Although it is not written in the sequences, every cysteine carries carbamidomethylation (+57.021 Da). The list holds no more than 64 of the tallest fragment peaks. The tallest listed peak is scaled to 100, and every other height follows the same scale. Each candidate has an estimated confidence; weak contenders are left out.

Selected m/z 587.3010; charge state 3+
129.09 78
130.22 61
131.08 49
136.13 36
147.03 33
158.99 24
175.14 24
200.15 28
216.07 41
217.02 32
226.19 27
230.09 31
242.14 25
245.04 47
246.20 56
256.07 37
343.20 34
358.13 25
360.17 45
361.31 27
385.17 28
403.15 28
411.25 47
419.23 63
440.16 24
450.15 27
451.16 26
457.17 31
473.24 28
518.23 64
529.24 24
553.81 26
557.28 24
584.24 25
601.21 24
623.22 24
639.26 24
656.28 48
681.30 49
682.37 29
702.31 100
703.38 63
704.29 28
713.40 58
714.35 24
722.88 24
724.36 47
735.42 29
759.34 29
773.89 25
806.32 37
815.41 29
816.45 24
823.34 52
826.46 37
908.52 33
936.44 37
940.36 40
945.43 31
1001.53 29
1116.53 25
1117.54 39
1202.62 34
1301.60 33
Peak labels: 147.03 y1, 246.20 y2, 360.17 y3, 702.31 y6, 815.41 y7, 1001.53 y8, 1116.53 y9, 623.22 y10++, 403.15 b4, 759.34 b7, 945.43 b8, 129.09 y1-H2O, 256.07 b3-H2O, 385.17 b4-H2O, 473.24 y4 or b8++
Proposed peptide: GTDELKDWLDNINVK (prob. 99%)
Share of listed intensity explained: 26%
Organism: Trichodesmium erythraeum
Neutral mass: 1758.881 Da

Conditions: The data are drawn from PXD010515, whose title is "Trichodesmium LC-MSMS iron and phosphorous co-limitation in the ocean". Organism of origin: Trichodesmium erythraeum IMS101. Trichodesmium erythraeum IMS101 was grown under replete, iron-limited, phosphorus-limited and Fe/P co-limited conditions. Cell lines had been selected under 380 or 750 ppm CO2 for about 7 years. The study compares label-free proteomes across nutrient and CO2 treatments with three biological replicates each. Sample conditions: strain: IMS101. Protein cleavage by trypsin. Data acquired on Orbitrap Fusion. The fragment scans are low resolution (about ±0.5 m/z).